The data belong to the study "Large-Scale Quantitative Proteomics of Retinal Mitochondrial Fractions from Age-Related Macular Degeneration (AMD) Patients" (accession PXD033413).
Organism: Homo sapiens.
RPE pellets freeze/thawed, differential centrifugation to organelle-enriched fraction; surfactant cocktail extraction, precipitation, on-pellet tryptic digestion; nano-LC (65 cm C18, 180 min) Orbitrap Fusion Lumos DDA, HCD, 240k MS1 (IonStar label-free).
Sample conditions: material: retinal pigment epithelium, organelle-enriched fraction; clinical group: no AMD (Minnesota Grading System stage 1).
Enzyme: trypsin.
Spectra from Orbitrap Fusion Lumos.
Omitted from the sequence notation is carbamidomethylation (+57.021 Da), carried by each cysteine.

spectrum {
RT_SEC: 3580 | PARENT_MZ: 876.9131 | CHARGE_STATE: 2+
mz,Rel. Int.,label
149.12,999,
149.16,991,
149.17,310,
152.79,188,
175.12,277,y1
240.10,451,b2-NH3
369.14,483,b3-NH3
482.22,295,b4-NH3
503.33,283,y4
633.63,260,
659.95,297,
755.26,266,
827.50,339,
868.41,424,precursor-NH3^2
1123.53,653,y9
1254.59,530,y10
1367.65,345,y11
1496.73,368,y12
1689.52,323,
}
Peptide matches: {"QQELMDENFDLSKR": 0.90}
Modified residues: none
Elemental formula: C73H117N21O27S
Monoisotopic mass: 1751.8148 Da
Mass error: -1.8 ppm
Matched intensity: 51%
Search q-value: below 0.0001
Stretches of unproven order: D6-D10, L11-K13